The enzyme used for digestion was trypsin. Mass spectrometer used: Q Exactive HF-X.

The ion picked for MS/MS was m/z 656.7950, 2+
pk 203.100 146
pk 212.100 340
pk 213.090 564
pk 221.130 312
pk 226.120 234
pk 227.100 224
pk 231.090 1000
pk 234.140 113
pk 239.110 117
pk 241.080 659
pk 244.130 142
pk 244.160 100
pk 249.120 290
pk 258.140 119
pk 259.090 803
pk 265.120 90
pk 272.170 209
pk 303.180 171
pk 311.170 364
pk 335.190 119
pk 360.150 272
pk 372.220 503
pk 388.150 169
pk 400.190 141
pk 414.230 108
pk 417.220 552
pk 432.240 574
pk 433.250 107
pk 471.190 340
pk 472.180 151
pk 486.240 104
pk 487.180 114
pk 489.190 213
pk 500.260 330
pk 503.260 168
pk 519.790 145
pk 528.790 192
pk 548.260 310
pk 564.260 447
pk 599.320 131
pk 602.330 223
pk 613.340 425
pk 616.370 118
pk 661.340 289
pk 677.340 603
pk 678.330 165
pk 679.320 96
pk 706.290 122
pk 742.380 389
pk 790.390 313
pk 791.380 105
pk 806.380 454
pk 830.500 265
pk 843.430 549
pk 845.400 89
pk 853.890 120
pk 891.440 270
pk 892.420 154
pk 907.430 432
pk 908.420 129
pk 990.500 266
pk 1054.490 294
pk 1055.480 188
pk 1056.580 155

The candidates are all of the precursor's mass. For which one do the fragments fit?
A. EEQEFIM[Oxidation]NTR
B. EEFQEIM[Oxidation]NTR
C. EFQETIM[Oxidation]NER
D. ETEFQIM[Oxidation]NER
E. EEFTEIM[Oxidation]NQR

Which one? E, EEFTEIM[Oxidation]NQR. b and y ions with a match: 2 for A, 3 for B, 2 for C, 2 for D and 8 for E.

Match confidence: 99%
Fragment annotation:
241.080 b2-H2O
259.090 b2
303.180 y2
388.150 b3-H2O
400.190 y3-NH3
417.220 y3
489.190 b4-H2O
500.260 y4-CH4SO
564.260 y4
613.340 y5-CH4SO
677.340 y5
742.380 y6-CH4SO
806.380 y6
843.430 y7-CH4SO
907.430 y7
990.500 y8-CH4SO
1054.490 y8